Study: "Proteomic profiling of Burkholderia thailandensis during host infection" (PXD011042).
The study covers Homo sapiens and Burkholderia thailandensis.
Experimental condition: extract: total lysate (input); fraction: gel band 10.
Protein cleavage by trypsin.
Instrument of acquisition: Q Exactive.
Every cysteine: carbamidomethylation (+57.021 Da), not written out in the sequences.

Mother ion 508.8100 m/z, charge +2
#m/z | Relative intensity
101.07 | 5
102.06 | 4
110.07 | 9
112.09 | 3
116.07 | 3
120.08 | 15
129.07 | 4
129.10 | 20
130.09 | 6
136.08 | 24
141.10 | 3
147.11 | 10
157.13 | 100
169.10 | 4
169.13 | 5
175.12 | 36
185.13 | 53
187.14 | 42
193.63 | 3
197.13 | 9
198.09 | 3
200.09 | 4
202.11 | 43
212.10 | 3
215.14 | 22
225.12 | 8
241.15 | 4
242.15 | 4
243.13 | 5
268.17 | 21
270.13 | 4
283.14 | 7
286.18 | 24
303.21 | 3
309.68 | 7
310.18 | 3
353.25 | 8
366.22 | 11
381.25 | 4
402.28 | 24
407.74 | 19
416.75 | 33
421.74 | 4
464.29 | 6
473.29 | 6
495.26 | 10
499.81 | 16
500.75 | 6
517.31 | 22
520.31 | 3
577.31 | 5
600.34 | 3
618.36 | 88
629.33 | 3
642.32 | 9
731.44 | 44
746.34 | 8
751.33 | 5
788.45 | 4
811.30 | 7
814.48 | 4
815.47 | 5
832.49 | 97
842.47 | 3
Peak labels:
175.12,y1 +R
303.21,y2 +K
402.28,y3 +V
517.31,y4 +D
618.36,y5 +T
309.68,y5++
731.44,y6 +L
366.22,y6++
832.49,y7 +T
416.75,y7++
473.29,y8++ +L
185.13,b2 +AL
286.18,b3 +T
814.48,y7-H2O
815.47,y7-NH3
407.74,y7-H2O++
464.29,y8-H2O++
268.17,b3-H2O
381.25,b4-H2O
157.13,a2
499.81,prec-H2O++
187.14,int LT-CO
197.13,int LT-H2O
215.14,int LT
112.09,immonium R-NH3
Match: ALTLTDVKR
Estimated probability: 99%
Also possible: none in contention
Modifications: none
Molecular formula: C44H81N13O14
Monoisotopic mass: 1015.6026 Da
Precursor mass error: +2.8 ppm
Bonds covered: 8 of 8
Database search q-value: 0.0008
Source protein: Aspartyl/glutamyl-tRNA(Asn/Gln) amidotransferase subunit C (gatC, Q2T294)
Species: Burkholderia thailandensis
Measured neutral mass: 1015.605 Da